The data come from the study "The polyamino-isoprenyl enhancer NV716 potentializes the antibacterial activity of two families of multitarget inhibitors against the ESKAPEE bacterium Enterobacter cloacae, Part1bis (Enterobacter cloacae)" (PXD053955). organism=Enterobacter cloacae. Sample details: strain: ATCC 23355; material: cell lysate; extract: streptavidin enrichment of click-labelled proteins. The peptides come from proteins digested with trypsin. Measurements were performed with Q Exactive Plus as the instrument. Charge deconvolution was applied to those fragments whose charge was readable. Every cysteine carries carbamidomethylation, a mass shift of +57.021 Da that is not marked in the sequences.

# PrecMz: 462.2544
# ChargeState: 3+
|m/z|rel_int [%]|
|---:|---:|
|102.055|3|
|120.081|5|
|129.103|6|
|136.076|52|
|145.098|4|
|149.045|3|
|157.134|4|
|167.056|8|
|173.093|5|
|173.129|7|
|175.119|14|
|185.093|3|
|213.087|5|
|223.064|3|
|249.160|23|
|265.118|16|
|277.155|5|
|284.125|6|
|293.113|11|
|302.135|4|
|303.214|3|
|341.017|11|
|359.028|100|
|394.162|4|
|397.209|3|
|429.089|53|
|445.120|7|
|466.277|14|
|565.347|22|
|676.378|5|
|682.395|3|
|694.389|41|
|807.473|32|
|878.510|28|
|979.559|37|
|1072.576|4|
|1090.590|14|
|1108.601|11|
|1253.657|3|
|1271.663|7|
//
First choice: IYETALEVYKR
Confidence: confident
PTMs: none
Intensity explained: 62%
From protein: Protein translocase subunit SecA (secA, A0A7H8UA19)
Position in protein: 739-749
Measured neutral mass: 1383.741 Da
Order not fixed by the main ion series: none
Peaks accounted for: 136.076 Y immonium | 694.389 y5 | 979.559 y8 | 807.473 y6 | 878.510 y7 | 249.160 a2 | 565.347 y4 | 265.118 internal-YE-CO | 466.277 y3 | 175.119 y1 | 1090.590 y9-H2O | 293.113 internal-YE | 1108.601 y9 | 1271.663 y10 | 284.125 internal-ETA-H2O | 676.378 y5-H2O | 277.155 b2 | 173.093 internal-TA | 145.098 internal-TA-CO | 302.135 internal-ETA | 394.162 internal-YET | 102.055 E immonium | 1253.657 y10-H2O | 303.214 y2